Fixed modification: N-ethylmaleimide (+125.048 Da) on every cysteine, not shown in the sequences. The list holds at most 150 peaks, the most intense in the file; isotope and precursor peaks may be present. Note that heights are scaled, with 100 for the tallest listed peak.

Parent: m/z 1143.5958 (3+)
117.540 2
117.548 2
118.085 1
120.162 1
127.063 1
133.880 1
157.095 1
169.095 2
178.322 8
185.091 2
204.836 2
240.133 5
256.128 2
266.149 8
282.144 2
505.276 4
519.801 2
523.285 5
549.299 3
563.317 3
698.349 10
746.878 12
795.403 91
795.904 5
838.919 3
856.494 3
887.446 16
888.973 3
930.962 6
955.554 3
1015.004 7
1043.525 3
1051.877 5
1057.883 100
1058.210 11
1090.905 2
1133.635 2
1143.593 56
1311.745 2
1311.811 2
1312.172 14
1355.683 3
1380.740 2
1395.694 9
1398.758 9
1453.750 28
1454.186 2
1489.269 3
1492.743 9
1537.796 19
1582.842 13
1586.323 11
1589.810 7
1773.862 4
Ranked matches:
  ASVPPAPVSPPIVTSPASPSPPPPSASTSTGLGHQR - 90%
Calculated monoisotopic mass: 3427.7736 Da
Precursor mass error: -2.3 ppm
Cleavages seen: 15 of 35
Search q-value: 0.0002
Neutral mass: 3427.766 Da
Assignments:
- int. SP-CO, 157.095
- int. PA, 169.095
- int. SP, 185.091
- b3-H2O, 240.133
- int. SPA, 256.128
- int. PPA, 266.149
- int. SPP, 282.144
- b6-H2O, 505.276
- b6, 523.285
- int. PPAPVS, 549.299
- y14++, 698.349
- y15++, 746.878
- y16++, 795.403
- y16++ iso1, 795.904
- y17++, 838.919
- y18++, 887.446
- y19++, 930.962
- y21++, 1015.004
- y10, 1043.525
- y33+++, 1057.883
- y33+++ iso1, 1058.210
- y34+++, 1090.905
- p+++, 1143.593
- y27++, 1312.172
- y28++, 1355.683
- y14, 1395.694
- y30++, 1453.750
- y31++, 1489.269
- y15, 1492.743
- y32++, 1537.796
- y33++, 1586.323
- y16, 1589.810

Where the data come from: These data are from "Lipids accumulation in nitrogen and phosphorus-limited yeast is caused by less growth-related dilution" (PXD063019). Organisms in this study: Yarrowia lipolytica and Rhodotorula toruloides. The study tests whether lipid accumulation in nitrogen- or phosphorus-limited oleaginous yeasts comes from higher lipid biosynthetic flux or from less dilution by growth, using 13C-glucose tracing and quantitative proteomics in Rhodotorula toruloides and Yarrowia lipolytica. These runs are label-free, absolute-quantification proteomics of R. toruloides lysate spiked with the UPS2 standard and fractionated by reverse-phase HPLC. Conditions of this sample: strain: IFO0880; material: cells; method: label-free data-dependent acquisition, Orbitrap Fusion Lumos. The protease here was trypsin. Which fragmentation method? HCD.